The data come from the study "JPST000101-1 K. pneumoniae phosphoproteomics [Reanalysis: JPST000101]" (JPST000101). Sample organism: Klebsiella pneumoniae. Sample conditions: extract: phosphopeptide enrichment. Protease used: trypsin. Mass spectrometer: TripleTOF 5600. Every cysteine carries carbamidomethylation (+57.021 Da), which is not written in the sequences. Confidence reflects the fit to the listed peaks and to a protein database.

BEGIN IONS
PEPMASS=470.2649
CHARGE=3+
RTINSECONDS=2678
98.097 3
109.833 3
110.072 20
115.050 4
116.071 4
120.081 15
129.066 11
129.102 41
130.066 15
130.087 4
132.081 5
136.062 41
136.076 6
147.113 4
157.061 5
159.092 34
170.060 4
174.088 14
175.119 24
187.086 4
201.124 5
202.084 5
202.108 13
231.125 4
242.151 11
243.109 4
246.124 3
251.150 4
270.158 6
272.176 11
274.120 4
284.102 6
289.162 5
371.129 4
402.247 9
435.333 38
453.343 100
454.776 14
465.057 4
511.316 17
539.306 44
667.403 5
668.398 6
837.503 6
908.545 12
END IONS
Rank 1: NSWLAGLKHLNR
Probability correct: 0.99
Not ruled out: none in contention
Modifications: none; Formula: C63H101N21O16; Monoisotopic mass: 1407.7735 Da; Precursor error: -0.5 ppm; Intensity explained: 38%; Bonds covered: 9 of 11; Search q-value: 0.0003; Neutral mass: 1407.773 Da
Fragment annotation:
y4	539.306
immonium W	159.092
y1	175.119
immonium H	110.072
y9++	511.316
y8++	454.776
a2	174.088
y8	908.545
int(LAG)	242.151
y3	402.247
y4++	270.158
y7	837.503
y2	289.162
b2	202.084
y5	667.403